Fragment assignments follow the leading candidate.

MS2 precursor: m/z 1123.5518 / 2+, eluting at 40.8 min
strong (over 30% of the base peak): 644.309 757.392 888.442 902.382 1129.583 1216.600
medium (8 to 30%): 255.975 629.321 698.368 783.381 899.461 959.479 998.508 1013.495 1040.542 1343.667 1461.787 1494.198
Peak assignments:
* 1129.58 = y11
* 1216.60 = y12
* 644.31 = b7
* 757.39 = b8
* 888.44 = b9
* 959.48 = b10
Potential peptides:
1. AMEAAGILMAASPAELGTTLQEA, 0.90
PTMs: none
Elemental formula: C95H160N24O34S2
Explained intensity: 42%
Protein's organism: Myxococcus xanthus
Cleavage: one end was not made by the enzyme
Order not fixed by the main ion series: A1-I7, P13-A23

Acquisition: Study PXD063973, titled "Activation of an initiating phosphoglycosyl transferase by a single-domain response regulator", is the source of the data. This sample is of Myxococcus xanthus DK 1622 origin. Proteolytic enzyme: trypsin. Precursors were fragmented using HCD; instrument: Orbitrap Exploris 480.